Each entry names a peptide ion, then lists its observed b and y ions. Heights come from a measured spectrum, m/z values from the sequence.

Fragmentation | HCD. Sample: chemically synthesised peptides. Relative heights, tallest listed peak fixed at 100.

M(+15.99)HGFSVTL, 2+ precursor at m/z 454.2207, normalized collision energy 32
132.102 94 y1
233.150 100 y2
285.102 63 b2
288.615 3 b5²⁺
342.123 32 b3
388.673 6 b7²⁺
489.191 43 b4
576.224 48 b5
675.292 40 b6
776.340 6 b7

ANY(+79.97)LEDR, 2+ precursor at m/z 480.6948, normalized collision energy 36
175.119 97 y1
186.087 45 b2
290.146 84 y2
419.188 86 y3
429.117 35 b3
445.176 2 y6²⁺
532.273 95 y4
775.302 100 y5
889.345 23 y6

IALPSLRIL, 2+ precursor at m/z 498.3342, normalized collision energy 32
185.128 36 b2
298.213 3 b3
349.732 35 y6²⁺
401.287 1 y3
406.274 5 y7²⁺
514.371 4 y4
601.403 15 y5
698.456 100 y6
811.540 14 y7
882.577 10 y8

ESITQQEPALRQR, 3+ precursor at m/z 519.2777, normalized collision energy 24
217.082 5 b2
330.166 1 b3
370.730 18 y6²⁺
431.214 2 b4
435.251 19 y7²⁺
499.281 64 y8²⁺
563.310 54 y9²⁺
613.834 100 y10²⁺
670.376 22 y11²⁺
713.892 6 y12²⁺

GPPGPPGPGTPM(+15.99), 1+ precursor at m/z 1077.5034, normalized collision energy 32
155.081 22 b2
252.134 16 b3
263.106 16 y2
309.156 22 b4
406.208 49 b5
503.261 26 b6
518.228 28 y5
560.283 52 b7
575.249 7 y6
657.336 12 b8
672.302 31 y7
714.357 41 b9
769.355 100 y8
815.405 87 b10
826.376 15 y9
923.429 36 y10
1020.482 10 y11

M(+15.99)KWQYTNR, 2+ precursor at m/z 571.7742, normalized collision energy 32
175.119 6 y1
276.138 25 b2
277.140 2 y4²⁺
289.162 3 y2
390.210 11 y3
434.209 3 y6²⁺
462.217 13 b3
498.257 10 y7²⁺
553.273 28 y4
590.276 2 b4
681.331 53 y5
867.411 100 y6
995.506 6 y7

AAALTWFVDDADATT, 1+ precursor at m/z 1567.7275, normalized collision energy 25
327.203 3 b4
428.250 11 b5
614.330 39 b6
708.268 4 y7
761.398 65 b7
807.337 22 y8
860.466 85 b8
954.405 54 y9
975.493 41 b9
1090.520 66 b10
1140.484 38 y10
1161.557 73 b11
1241.532 17 y11
1276.584 100 b12
1347.622 93 b13
1354.616 5 y12
1425.653 6 y13
1448.669 75 b14